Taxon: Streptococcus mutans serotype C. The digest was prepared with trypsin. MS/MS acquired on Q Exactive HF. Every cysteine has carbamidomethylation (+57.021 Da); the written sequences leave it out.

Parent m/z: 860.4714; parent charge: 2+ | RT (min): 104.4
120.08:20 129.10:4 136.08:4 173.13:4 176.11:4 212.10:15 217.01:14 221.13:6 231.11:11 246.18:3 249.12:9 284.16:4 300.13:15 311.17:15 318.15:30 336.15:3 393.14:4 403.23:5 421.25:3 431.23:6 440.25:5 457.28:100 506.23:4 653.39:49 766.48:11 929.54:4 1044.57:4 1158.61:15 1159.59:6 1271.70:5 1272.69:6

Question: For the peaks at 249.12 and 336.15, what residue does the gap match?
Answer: gap=87.03; residue=serine (S); residue mass=87.03

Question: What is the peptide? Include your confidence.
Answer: FTSLLNDYLPVPNVK
Estimated confidence: very strong

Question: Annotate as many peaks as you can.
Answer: 120.08 is F immonium, 129.10 is y1-H2O, 136.08 is Y immonium, 212.10 is internal-PN, 221.13 is a2, 231.11 is b2-H2O, 246.18 is y2, 249.12 is b2, 311.17 is internal-VPN, 318.15 is b3-H2O, 336.15 is b3, 393.14 is internal-NDY, 431.23 is b4-H2O, 440.25 is y4-NH3, 457.28 is y4, 506.23 is internal-LNDY, 653.39 is y6, 766.48 is y7, 929.54 is y8, 1044.57 is y9, 1158.61 is y10, 1271.70 is y11, 1272.69 is y11 M+1

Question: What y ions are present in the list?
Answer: y2, y4, y6, y7, y8, y9, y10 and y11.

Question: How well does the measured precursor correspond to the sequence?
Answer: The deviation from the calculated m/z of 860.4694 is +2.3 ppm.